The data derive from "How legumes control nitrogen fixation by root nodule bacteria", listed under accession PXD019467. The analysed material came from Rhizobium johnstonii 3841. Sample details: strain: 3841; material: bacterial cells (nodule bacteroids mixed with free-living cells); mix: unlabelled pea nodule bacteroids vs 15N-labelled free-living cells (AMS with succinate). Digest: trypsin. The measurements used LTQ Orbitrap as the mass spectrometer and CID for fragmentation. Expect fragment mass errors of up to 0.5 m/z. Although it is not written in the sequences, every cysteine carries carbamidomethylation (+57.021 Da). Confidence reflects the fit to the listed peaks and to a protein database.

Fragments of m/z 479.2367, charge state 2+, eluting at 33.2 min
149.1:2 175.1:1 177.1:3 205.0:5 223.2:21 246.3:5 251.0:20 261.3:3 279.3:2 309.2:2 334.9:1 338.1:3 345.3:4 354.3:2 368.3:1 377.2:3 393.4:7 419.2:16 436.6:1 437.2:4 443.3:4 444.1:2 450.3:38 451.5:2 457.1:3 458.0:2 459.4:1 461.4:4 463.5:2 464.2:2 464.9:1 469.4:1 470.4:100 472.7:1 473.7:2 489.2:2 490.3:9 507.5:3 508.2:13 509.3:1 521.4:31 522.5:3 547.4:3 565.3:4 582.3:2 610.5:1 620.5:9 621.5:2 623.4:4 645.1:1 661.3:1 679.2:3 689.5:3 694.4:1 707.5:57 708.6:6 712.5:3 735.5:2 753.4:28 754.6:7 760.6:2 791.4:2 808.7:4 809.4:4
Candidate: SYSVAGFAR
Conf.: 90%
Other contenders: none in contention
Molecular formula: C43H64N12O13
Monoisotopic mass: 956.4716 Da
Precursor error: -13.3 ppm
Explained intensity: 75%
Cleavages seen: 6 of 8
From protein: Protein GrpE (grpE, Q1MMC9)
Location: 77-85
Protein's organism: Rhizobium johnstonii
Neutral mass: 956.459 Da
Order not fixed by the main ion series: S1-Y2, A8-R9
Annotation:
m/z 246.3: y2
m/z 393.4: y3
m/z 450.3: y4
m/z 521.4: y5
m/z 261.3: y5++
m/z 620.5: y6
m/z 707.5: y7
m/z 251.0: b2
m/z 338.1: b3
m/z 437.2: b4
m/z 508.2: b5
m/z 565.3: b6
m/z 712.5: b7
m/z 689.5: y7-H2O
m/z 419.2: b4-H2O
m/z 490.3: b5-H2O
m/z 547.4: b6-H2O
m/z 223.2: a2
m/z 470.4: p-H2O++
m/z 451.5: y4 M+1
m/z 509.3: b5 M+1
m/z 522.5: y5 M+1
m/z 621.5: y6 M+1
m/z 708.6: y7 M+1